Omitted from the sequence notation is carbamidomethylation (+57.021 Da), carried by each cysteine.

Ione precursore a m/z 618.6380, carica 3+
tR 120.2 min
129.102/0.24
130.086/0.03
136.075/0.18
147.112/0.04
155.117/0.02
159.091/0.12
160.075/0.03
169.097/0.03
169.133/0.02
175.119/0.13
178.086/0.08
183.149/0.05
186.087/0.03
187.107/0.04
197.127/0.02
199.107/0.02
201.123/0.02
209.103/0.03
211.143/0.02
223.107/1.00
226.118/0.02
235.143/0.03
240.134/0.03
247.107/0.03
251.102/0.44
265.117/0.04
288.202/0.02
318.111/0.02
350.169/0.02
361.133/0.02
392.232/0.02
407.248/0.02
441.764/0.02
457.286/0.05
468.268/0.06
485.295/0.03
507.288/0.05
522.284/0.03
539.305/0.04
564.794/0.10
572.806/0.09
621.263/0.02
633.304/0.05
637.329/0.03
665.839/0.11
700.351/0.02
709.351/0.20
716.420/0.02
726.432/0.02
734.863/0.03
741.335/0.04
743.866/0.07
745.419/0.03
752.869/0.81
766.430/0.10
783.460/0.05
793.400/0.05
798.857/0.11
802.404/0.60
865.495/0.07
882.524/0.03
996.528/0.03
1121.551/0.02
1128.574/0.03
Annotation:
223.107  a(2)
752.869  y(15)^2+
802.404  y(16)^2+
251.102  b(2)
709.351  y(14)^2+
136.075  immonium Y
175.119  y(1)
665.839  y(13)^2+
766.430  y(8)-17
572.806  y(11)^2+
865.495  y(9)-17
743.866  y(15)-18^2+
468.268  y(4)-17
783.460  y(8)
507.288  y(10)^2+
793.400  y(16)-18^2+
187.107  internal VS
539.305  y(5)-17
882.524  y(9)
996.528  y(10)-17
485.295  y(4)
637.329  y(12)^2+
169.097  internal AP
441.764  y(9)^2+
350.169  b(3)
361.133  internal SSGE
726.432  y(7)
226.118  internal APG
700.351  y(14)-18^2+
318.111  internal GEM
392.232  y(8)^2+
Peptide: SYVSSGEMMVGGLAPGRR [firm]
Modified residues: none
Elemental formula: C77H128N24O25S2
Matched intensity: 74%
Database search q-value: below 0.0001
Source protein: Glial fibrillary acidic protein (GFAP, A0A1D5QDR4)
Location: 13-30
Order not fixed by the main ion series: S1-Y2, G12-A14, P15-R17

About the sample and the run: Organisms in this study: Macaca mulatta and Rattus norvegicus. Digest: trypsin. The instrument in this experiment was Q Exactive.